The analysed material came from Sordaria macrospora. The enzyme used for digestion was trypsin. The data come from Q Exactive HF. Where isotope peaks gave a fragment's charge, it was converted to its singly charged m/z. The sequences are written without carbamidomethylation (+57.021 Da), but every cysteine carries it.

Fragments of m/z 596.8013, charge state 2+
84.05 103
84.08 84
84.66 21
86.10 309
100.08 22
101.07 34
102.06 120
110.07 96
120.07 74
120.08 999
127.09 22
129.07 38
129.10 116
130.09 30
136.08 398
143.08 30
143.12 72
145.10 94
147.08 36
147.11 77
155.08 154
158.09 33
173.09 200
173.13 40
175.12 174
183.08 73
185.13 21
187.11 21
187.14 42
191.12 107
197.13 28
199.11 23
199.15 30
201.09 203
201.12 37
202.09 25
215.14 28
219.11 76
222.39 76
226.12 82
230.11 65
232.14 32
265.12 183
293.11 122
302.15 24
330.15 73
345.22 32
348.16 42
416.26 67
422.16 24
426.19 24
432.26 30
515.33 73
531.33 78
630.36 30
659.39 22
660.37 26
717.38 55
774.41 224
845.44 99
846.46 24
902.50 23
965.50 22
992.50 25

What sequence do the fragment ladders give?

The precursor has m/z 596.8013 and charge 2+, which gives a neutral mass of 1191.588 Da.

y-ion series, C-terminus onward, starting at 19.018 (water plus a proton):
y1 175.12: +156.10 = R
y3 345.22: +170.10 = a gap (could be A + V, or G + L/I, in either order)
y4 416.26: +71.04 = A
y5 515.33: +99.07 = V
y6 630.36: +115.03 = D
y7 717.38: +87.02 = S
y8 774.41: +57.03 = G
y9 845.44: +71.03 = A
y10 992.50: +147.06 = F
Last y ion to whole peptide (MH+): 200.10 = a gap (could be A + E, in either order)

b series, N-terminal end first, starting from the mass of a proton (1.007):
b2 201.09: +200.08 = a gap (could be A + E, in either order)
b3 348.16: +147.07 = F

Sequence with mass gaps: <200.08>FAGSDVA<170.10>R.

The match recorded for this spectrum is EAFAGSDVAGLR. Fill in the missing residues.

200.08: EA, 200.080 by calculation
170.10: GL, 170.106 by calculation
The peptide's calculated mass is 1191.588 Da.

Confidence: 0.99
Annotated peaks:
84.05,immonium E-18
86.10,immonium L/I
101.07,internal AG-28
102.06,a1
120.08,immonium F
129.07,internal AG
158.09,y1-17
173.09,a2
175.12,y1
183.08,b2-18
191.12,internal AF-28
201.09,b2
219.11,internal AF
330.15,b3-18
345.22,y3
348.16,b3
416.26,y4
515.33,y5
630.36,y6
717.38,y7
774.41,y8
845.44,y9
992.50,y10